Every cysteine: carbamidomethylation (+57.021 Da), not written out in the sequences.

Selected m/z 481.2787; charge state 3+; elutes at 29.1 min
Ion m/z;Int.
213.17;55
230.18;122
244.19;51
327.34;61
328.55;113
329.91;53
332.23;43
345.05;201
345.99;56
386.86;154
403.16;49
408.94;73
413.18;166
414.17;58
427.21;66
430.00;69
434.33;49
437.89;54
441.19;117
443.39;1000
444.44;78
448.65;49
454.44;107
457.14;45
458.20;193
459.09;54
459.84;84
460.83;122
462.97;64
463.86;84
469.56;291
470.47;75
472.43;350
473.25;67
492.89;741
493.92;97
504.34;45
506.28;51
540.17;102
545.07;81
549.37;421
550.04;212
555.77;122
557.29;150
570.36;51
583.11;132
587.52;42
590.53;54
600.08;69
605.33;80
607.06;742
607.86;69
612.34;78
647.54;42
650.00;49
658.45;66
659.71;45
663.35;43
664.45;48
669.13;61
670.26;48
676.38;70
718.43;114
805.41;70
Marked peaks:
332.23	y3
658.45	y6
329.91	y6++
386.86	y7++
443.39	y8++
492.89	y9++
549.37	y10++
607.06	y11++
230.18	b2
345.05	b3
458.20	b4
557.29	b5
555.77	b10++
441.19	b8++ or b4-NH3
459.09	b4 13C
Ranked matches:
1. DNDLVINPTKGKK | confident
Error: +14.3 ppm
Matched intensity: 51%
Bonds covered: 7 of 12
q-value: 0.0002
Neutral mass: 1440.814 Da
Residues the ladder does not order: D1-N2, P8-K10, G11-K13

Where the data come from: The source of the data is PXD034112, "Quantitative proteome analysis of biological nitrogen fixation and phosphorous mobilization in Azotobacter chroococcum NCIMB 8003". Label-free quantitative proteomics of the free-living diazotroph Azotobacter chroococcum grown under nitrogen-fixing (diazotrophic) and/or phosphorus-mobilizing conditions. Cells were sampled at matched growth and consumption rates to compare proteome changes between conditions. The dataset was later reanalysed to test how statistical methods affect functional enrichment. Sample details: organism: Azotobacter chroococcum; strain: NCIMB 8003; material: cells. Proteins were subjected to digestion with trypsin. Fragmentation: CID; instrument: Orbitrap Fusion. Expect fragment mass errors of up to 0.5 m/z.